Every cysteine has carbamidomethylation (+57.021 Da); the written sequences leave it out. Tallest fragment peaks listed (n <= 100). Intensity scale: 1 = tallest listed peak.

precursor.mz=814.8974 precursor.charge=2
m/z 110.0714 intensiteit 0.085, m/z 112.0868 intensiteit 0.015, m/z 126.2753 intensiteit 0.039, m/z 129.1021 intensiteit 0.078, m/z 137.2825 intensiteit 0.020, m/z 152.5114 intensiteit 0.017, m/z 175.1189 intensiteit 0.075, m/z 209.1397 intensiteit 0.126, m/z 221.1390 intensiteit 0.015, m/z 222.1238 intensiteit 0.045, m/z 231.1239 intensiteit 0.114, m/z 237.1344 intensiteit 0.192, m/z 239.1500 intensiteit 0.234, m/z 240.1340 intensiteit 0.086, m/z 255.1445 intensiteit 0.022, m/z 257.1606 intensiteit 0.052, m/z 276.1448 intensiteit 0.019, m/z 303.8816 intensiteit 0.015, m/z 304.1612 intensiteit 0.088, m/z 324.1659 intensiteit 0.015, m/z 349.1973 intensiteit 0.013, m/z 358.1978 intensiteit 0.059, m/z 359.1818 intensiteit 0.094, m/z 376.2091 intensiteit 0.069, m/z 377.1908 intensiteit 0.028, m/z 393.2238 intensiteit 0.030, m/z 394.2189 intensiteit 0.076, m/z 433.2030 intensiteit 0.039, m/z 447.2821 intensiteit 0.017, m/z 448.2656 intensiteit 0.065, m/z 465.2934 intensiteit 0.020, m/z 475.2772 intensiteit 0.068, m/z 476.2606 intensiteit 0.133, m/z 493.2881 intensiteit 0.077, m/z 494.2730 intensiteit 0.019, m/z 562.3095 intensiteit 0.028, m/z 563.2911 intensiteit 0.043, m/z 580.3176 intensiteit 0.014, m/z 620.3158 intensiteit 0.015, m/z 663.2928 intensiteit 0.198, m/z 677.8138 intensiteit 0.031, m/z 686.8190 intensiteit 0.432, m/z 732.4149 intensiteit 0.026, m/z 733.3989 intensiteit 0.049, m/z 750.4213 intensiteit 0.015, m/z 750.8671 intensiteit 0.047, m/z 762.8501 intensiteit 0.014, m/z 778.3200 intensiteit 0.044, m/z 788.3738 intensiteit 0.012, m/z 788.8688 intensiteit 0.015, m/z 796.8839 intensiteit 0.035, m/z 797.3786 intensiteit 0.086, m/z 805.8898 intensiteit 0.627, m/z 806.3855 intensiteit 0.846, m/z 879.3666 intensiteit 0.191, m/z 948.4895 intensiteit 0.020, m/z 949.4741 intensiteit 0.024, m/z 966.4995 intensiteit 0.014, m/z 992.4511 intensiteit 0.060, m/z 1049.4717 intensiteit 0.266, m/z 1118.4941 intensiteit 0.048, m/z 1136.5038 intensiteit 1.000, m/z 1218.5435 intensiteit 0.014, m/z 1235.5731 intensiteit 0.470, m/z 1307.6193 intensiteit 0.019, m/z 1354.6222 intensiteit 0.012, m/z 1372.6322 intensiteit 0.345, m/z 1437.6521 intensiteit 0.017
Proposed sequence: QKHVSGITDTEEER 99%
PTMs: none; Formula: C66H109N21O27; Calculated monoisotopic mass: 1627.7802 Da; Bonds covered: 12 of 13; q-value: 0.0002; Source protein: Myomesin-1 (MYOM1, P52179); Residues: 145-158; Taxon: Homo sapiens; Neutral mass: 1627.780 Da; Residues the ladder does not order: T10-E11
Assigned peaks:
110.0714: Imm-H
112.0868: Imm-R-NH3
175.1189: y1
209.1397: internal-HV-CO
237.1344: internal-HV
239.1500: b2-H2O
240.1340: b2-NH3
257.1606: b2
304.1612: y2
324.1659: internal-HVS
376.2091: b3-H2O
377.1908: b3-NH3
394.2189: b3
433.2030: y3
465.2934: a4
475.2772: b4-H2O
476.2606: b4-NH3
493.2881: b4
562.3095: b5-H2O
563.2911: b5-NH3
580.3176: b5
620.3158: b6-NH3
663.2928: y5
677.8138: y12-H2O^2
686.8190: y12^2
732.4149: b7-H2O
733.3989: b7-NH3
750.4213: b7
750.8671: y13^2
778.3200: y6
805.8898: parent-H2O^2
806.3855: parent-NH3^2
879.3666: y7
948.4895: b9-H2O
949.4741: b9-NH3
966.4995: b9
992.4511: y8
1049.4717: y9
1118.4941: y10-H2O
1136.5038: y10
1218.5435: y11-NH3
1235.5731: y11
1307.6193: b12-H2O
1354.6222: y12-H2O
1372.6322: y12
1437.6521: b13-NH3

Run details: This sample is of Homo sapiens origin. Sample details: material: right atrium biopsy; clinical group: mitral valve regurgitation; fraction: 7. The peptides result from digestion with trypsin. Peptides were fragmented with HCD and the spectra were recorded on Q Exactive.